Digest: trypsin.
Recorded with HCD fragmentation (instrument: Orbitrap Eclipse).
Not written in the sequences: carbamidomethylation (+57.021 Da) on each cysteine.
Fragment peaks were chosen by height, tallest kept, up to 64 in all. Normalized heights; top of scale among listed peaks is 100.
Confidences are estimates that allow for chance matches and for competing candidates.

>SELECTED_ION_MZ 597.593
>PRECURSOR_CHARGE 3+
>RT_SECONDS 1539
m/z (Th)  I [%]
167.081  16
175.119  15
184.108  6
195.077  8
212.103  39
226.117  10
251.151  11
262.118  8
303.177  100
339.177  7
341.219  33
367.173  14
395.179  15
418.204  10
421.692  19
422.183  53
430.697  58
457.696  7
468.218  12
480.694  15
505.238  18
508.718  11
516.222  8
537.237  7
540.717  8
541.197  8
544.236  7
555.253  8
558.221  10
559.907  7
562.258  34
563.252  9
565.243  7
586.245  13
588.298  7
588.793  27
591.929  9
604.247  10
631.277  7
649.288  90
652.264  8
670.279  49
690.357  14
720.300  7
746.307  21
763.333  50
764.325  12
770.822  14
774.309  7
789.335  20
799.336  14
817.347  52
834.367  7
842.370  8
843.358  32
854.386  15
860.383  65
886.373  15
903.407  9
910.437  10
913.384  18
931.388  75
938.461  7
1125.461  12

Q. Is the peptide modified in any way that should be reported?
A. No.

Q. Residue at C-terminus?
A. Arginine, i.e. R.

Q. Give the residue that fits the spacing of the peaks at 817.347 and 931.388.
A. The gap is 114.041, which matches asparagine (N), residue mass 114.043.

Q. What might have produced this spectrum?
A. AASHTSDFNPNSGSDQR
Est. probability: 99%

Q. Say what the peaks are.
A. y(1) at 175.12, b(3)-H2O at 212.10, internal-FN at 262.12, y(2) at 303.18, a(4) at 339.18, b(4) at 367.17, y(3) at 418.20, y(8)-H2O 2+ at 421.69, y(8)-NH3 2+ at 422.18, y(8) 2+ at 430.70, b(5) at 468.22, y(4) at 505.24, b(6)-H2O at 537.24, b(6) at 555.25, y(5) at 562.26, y(6)-H2O at 631.28, y(6) at 649.29, b(7)-H2O at 652.26, b(7) at 670.28, y(7)-NH3 at 746.31, y(7) at 763.33, b(8)-H2O at 799.34, b(8) at 817.35, y(8)-H2O at 842.37, y(8)-NH3 at 843.36, y(8) at 860.38, b(9)-H2O at 913.38, b(9) at 931.39, b(11)-NH3 at 1125.46

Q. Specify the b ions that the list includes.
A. b4, b5, b6, b7, b8 and b9.

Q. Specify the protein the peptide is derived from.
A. Ataxin-2 isoform X3 (Atxn2, A0A9J7FYN4), residues 493 to 509 (other genes whose proteins hold it: 3).

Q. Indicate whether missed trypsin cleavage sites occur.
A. None were missed.